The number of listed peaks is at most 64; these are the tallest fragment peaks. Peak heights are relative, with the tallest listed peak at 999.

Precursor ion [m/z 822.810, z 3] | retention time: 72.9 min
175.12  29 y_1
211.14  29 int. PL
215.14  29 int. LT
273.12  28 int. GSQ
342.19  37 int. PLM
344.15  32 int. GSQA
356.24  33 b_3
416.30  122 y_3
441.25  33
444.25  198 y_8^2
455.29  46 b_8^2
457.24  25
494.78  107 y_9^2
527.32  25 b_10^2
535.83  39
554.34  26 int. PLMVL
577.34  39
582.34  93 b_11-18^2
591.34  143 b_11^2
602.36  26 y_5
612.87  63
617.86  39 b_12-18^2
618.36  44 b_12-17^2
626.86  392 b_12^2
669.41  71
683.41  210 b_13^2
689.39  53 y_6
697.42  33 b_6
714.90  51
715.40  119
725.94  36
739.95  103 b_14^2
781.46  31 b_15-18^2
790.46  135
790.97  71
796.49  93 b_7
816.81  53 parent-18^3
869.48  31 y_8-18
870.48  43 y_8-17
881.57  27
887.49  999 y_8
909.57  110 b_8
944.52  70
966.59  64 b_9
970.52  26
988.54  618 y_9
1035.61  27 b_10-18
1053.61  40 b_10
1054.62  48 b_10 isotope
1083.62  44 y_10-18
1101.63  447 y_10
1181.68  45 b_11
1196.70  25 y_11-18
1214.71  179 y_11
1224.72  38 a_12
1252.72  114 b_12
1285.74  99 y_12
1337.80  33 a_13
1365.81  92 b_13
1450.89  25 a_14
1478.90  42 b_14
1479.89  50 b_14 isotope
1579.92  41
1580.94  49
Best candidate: AKRPLMVLGSQALLTPTSADKLR 99%
Modified residues: none | Matched intensity: 85% | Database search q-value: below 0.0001 | From protein: 2-hydroxyacyl-CoA lyase 2 (ILVBL, A1L0T0) | Measured neutral mass: 2465.408 Da

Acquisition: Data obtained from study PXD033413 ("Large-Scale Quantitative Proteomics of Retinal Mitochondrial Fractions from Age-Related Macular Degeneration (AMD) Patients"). Organism(s): Homo sapiens. Sample conditions: material: retinal pigment epithelium, organelle-enriched fraction; clinical group: no AMD (Minnesota Grading System stage 1). Digestion was done with trypsin. Run on Orbitrap Fusion Lumos.